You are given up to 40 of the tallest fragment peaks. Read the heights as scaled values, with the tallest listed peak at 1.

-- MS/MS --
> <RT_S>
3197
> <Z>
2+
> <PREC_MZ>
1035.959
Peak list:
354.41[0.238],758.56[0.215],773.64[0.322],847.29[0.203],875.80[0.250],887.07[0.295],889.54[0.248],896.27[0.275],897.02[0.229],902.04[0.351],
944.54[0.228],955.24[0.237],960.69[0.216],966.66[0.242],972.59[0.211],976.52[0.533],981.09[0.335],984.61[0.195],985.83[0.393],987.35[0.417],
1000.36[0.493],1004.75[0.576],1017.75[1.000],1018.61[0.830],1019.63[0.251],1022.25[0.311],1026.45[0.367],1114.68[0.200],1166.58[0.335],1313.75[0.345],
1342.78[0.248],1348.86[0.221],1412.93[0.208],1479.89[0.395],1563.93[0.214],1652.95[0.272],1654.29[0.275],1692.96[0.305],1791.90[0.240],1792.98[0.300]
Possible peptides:
#1 AM[Oxidation]LSGPGQFAENETNEVNF: 70%
#2 AMLSGP[Oxidation]GQFAENETNEVNF: 25%
From protein: Elongin-C (Eloc, P83940)
Protein's organism: Mus musculus
Interpreted peaks for the leading candidate:
966.66: y8
1166.58: y10 +AE
1313.75: y11 +F
1652.95: y15
758.56: b8
976.52: b10 +FA
1348.86: b13 +ENE
1563.93: b15 +TN
1692.96: b16 +E
1791.90: b17 +V
1792.98: b17 M+1

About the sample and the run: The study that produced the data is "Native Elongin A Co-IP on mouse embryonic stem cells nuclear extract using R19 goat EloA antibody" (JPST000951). Organism: Mus musculus. Co-immunoprecipitation mass spectrometry was used to identify proteins associated with native Elongin A in mouse embryonic stem cell nuclear extract. Pull-downs with an anti-Elongin A antibody from wild-type cells were compared with the same pull-down from Elongin A null cells as a negative control, and each pull-down was cut into 5 gel sections. Protease: trypsin. Data were collected with CID fragmentation on LTQ Orbitrap Velos. Low-resolution MS/MS; allow 0.5 m/z on fragment masses.